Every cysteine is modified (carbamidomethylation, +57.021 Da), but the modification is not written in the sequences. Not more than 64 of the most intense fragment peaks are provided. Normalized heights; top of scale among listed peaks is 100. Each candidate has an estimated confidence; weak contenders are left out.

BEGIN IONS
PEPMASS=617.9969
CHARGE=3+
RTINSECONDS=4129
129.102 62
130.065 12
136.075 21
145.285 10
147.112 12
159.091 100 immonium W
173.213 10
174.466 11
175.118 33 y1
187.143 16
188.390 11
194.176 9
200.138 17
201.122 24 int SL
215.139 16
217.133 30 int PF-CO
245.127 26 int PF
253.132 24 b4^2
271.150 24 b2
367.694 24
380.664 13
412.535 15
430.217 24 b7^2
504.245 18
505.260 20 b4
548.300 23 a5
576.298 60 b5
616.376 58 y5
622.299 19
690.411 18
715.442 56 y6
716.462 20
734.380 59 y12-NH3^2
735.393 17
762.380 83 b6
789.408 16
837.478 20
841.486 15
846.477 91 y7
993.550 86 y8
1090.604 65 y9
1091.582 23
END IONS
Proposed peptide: (+43.01)-ARPHAWPFMVSLQLR
Assignment confidence: 99%
Molecular formula: C85H130N26O19S
Monoisotopic mass: 1850.9726 Da
Error: -2.0 ppm
Bond coverage: 9 of 14
Source protein: Neutrophil elastase (ELANE, P08246)
Protein positions: 36-50
Taxon: Homo sapiens

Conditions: Species: Homo sapiens. The sample: material: urine; method: MStern blot, Q Exactive, 75 min gradient, DDA. Proteins were proteolysed with trypsin. Frag. method: HCD.